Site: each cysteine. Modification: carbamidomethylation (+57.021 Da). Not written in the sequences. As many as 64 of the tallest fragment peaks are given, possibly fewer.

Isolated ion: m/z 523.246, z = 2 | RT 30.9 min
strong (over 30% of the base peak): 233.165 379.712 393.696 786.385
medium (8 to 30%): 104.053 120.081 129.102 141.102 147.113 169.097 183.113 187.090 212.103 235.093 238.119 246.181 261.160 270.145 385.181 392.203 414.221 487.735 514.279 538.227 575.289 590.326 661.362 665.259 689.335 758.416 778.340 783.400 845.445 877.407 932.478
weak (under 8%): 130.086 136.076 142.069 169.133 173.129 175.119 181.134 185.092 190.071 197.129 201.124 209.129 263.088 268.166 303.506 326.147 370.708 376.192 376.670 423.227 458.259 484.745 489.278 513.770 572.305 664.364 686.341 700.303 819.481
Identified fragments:
y(1)+: 147.113
y(2)+: 246.181
y(4)+: 458.259
y(5)+: 572.305
y(6)+: 686.341
y(7)+: 783.400
y(7)++: 392.203
b(2)+: 263.088
y(1)-H2O+: 129.102
y(1)-NH3+: 130.086
a(2)+: 235.093
imm(M): 104.053
Sequence: MMPNNPDVK (90%)
Formula: C43H72N12O14S2
Matched intensity: 16%
Bond coverage: 6 of 8
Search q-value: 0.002
From protein: Chaperone protein HtpG (htpG, A0ABT6TJ15)
Position in protein: 556-564
Measured neutral mass: 1044.477 Da
Stretches of unproven order: P6-D7
Probable co-eluting peptide: LSSPATLNSR (2+, m/z 523.29): y(1)+ 175.119, b(2)+ 201.124, y(3)+ 376.192, y(4)+ 489.278, y(5)+ 590.326, y(6)+ 661.362, y(7)+ 758.416, y(8)+ 845.445, y(9)+ 932.478

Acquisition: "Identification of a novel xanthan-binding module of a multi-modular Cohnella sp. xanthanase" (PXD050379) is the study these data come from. Sampled organism(s): Cohnella sp. The sample: strain: 56 VKM B-36720; genome: JAZDQE000000000; material: culture supernatant (secretome); extract: in-gel tryptic digest. Peptides were generated by digestion with trypsin. The measurements used Q Exactive HF as the mass spectrometer and HCD for fragmentation.